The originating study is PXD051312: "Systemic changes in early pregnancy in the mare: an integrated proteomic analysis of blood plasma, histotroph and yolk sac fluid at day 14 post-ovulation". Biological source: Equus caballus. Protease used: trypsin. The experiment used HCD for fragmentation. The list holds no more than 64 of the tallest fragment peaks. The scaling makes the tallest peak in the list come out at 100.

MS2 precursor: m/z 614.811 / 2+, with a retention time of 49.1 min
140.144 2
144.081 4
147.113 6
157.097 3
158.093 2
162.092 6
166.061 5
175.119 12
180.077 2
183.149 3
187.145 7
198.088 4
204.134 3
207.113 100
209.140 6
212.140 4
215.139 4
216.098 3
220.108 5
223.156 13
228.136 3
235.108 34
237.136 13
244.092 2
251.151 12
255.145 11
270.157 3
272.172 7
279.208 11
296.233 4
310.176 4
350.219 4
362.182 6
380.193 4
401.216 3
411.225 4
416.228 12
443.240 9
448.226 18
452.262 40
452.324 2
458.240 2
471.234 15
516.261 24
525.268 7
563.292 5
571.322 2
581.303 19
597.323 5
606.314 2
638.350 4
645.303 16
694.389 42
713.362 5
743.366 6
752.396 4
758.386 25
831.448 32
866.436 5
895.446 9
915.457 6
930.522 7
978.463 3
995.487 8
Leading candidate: SFVHLEPM[Oxidation]PR
Confidence in the match: very high
Modifications: oxidation on M8
Theoretical neutral mass: 1227.6070 Da
Bonds covered: 7 of 9
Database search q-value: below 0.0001
Protein match: Alpha-2-macroglobulin (A2M, F6RI47)
Location: 457-466
Protein's organism: Equus caballus
Order taken from the database: S1-F2, P7-M8
Identified fragments:
- y1-NH3+, 158.093
- y1+, 175.119
- a2+, 207.113
- internal-VH-CO, 209.140
- internal-HL-CO, 223.156
- b2+, 235.108
- internal-VH, 237.136
- internal-HL, 251.151
- y2-NH3+, 255.145
- y2+, 272.172
- internal-VHL, 350.219
- internal-HLE-H2O, 362.182
- internal-HLE, 380.193
- y7-CH4SO++, 416.228
- a4+, 443.240
- y7++, 448.226
- y4-CH4SO+, 452.262
- b4+, 471.234
- y4+, 516.261
- y5-CH4SO+, 581.303
- y5+, 645.303
- y6-CH4SO+, 694.389
- b6+, 713.362
- y6+, 758.386
- y7-CH4SO+, 831.448
- y7+, 895.446
- y8-CH4SO+, 930.522